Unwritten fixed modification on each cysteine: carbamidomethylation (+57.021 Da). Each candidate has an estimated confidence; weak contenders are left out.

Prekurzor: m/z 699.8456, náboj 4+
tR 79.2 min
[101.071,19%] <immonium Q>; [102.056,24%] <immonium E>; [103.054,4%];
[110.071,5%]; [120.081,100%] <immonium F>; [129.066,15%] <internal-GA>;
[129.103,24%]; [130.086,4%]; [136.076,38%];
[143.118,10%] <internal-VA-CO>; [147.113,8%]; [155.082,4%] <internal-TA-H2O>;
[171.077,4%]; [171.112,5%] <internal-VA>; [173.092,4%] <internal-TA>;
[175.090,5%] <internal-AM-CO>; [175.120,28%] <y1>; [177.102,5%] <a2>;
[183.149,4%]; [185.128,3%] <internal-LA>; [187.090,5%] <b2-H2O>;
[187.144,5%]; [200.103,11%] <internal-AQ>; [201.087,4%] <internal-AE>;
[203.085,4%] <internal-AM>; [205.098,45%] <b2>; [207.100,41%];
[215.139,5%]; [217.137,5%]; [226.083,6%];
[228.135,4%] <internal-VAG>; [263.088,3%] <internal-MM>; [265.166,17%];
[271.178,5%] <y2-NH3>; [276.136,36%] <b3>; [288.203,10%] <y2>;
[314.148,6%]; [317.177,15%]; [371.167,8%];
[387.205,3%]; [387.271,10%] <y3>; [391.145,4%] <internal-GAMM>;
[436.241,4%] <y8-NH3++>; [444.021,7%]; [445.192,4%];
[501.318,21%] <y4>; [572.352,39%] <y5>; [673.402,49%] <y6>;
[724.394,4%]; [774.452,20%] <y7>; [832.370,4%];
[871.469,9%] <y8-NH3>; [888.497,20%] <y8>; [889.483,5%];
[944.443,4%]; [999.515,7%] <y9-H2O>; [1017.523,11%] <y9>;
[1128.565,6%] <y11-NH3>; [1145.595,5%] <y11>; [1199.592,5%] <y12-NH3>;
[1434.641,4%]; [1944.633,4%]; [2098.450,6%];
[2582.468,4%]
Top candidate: FGAMMLAQDKADAMVAGAENTTANVLR - high
Chemical formula: C117H194N34O39S3
Mass error: +4.6 ppm
Matched intensity: 69%
Bond coverage: 12 of 26
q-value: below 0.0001
Order taken from the database: F1-G2, M4-A16, G17-A18

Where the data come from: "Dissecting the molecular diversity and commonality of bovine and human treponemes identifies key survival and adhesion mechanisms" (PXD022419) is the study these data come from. Sample details: material: cell pellet. Proteolysis: trypsin. The measurements were made on Q Exactive.